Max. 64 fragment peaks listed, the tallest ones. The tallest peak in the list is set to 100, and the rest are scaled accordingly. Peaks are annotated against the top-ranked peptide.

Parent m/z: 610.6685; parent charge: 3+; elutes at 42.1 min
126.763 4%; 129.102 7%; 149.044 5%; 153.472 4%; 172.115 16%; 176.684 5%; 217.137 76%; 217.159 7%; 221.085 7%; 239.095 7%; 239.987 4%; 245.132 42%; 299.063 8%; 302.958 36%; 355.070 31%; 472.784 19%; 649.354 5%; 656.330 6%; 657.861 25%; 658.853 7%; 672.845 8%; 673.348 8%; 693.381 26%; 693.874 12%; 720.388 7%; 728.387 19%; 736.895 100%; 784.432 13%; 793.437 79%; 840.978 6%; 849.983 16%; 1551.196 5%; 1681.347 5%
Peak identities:
129.102 y1-18
217.137 a2
245.132 b2
472.784 y7^2
649.354 y11-17^2
657.861 y11^2
693.381 y12^2
728.387 y13-17^2
736.895 y13^2
784.432 y14-18^2
793.437 y14^2
840.978 y15-18^2
849.983 y15^2
Match: MLISAASPDIRDREKK
Certainty: highly likely
Molecular formula: C77H136N24O25S; Monoisotopic mass: 1828.9829 Da; Precursor error: +0.4 ppm; Intensity explained: 69%; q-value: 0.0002; Species: Homo sapiens; Residues the ladder does not order: A6-D9, I10-K16

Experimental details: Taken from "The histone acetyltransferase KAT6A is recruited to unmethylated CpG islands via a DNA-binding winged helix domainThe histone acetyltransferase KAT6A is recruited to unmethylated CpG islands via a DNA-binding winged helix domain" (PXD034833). The sample was prepared from Homo sapiens. Recorded for this sample: strain: HEK293; material: cells; extract: FLAG immunoprecipitation. The protease used was trypsin. Fragmentation: HCD; instrument: Q Exactive HF.